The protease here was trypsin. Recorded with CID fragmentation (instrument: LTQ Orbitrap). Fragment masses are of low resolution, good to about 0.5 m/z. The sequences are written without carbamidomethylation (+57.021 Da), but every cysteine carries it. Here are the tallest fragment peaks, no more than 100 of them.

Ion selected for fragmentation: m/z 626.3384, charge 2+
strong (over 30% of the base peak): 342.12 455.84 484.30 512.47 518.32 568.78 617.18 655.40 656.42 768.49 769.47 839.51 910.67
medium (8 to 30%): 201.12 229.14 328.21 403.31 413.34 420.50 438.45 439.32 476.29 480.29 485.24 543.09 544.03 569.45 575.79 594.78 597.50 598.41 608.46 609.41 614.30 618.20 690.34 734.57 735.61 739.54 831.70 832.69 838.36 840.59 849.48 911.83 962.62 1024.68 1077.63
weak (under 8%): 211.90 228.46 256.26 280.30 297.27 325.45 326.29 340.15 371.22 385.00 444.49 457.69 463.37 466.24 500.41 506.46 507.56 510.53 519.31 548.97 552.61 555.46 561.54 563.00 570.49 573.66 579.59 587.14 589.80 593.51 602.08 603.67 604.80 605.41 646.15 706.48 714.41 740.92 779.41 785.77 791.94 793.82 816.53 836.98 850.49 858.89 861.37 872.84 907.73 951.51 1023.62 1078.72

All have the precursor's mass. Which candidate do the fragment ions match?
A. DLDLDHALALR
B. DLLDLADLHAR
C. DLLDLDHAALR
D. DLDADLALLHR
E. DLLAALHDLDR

E - DLLAALHDLDR. The number of matched b and y ions is 7 for A, 10 for B, 10 for C, 7 for D and 22 for E.

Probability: 0.99
Peak labels: y3 403.31; y4 518.32; y5 655.40; y5²⁺ 328.21; y6 768.49; y7 839.51; y7²⁺ 420.50; y8 910.67; y8²⁺ 455.84; y9 1023.62; y9²⁺ 512.47; y10²⁺ 568.78; b2 229.14; b3 342.12; b4 413.34; b5 484.30; b6 597.50; b7 734.57; b8 849.48; b9 962.62; b10 1077.63; b5-H2O 466.24; a2 201.12; a7 706.48; precursor-H2O²⁺ 617.18; b5 isotope 485.24; y4 isotope 519.31; y5 isotope 656.42; y6 isotope 769.47; y7 isotope 840.59; b8 isotope 850.49; y8 isotope 911.83; b10 isotope 1078.72